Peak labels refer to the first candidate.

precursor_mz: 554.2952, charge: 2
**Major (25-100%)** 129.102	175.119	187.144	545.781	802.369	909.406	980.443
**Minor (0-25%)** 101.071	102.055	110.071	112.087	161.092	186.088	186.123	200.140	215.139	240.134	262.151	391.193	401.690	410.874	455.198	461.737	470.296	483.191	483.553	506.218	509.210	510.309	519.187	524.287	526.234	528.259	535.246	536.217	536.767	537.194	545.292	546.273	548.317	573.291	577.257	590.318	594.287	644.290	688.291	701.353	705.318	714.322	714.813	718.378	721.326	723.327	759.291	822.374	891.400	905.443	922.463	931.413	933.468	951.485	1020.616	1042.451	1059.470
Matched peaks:
101.071,immonium Q
112.087,immonium R-NH3
175.119,y1
186.123,b2
461.737,y8++
545.292,precursor-H2O++
545.781,precursor-NH3++
573.291,y5-NH3
590.318,y5
701.353,y6-NH3
718.378,y6
905.443,y8-NH3
922.463,y8
933.468,b9
ID: GKGFQGAMRR
Chance of being right: 0.90
Modifications: none | Formula: C46H78N18O12S | Precursor mass error: -0.8 ppm | Matched intensity: 24% | Backbone bonds with an ion: 4 of 9 | Protein: Large ribosomal subunit protein uL3 (rplC, B2UMU0) | Protein positions: 118-127 | Precursor neutral mass: 1106.576 Da | Residues the ladder does not order: G1-K2, G3-F4, G6-R9
Apparently also in the isolation window: TLEEKQEPQADESR [z=3] - b2 215.139, y2 262.151, y3 391.193, y4 506.218, y5 577.257, y6 705.318, y7 802.369, y8 931.413, y9 1059.470

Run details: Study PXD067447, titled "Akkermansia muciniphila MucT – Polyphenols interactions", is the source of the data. The analysed material came from Akkermansia muciniphila ATCC BAA-835. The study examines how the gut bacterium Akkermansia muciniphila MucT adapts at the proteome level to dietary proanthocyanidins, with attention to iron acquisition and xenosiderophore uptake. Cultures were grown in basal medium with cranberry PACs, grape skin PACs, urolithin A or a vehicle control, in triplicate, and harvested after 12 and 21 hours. Conditions of this sample: strain: MucT (ATCC BAA-835); material: cells; medium: basal medium; treatment: vehicle control; time: 12 h. Proteins were cut into peptides with trypsin. Precursors were fragmented using HCD; instrument: Orbitrap Exploris 480.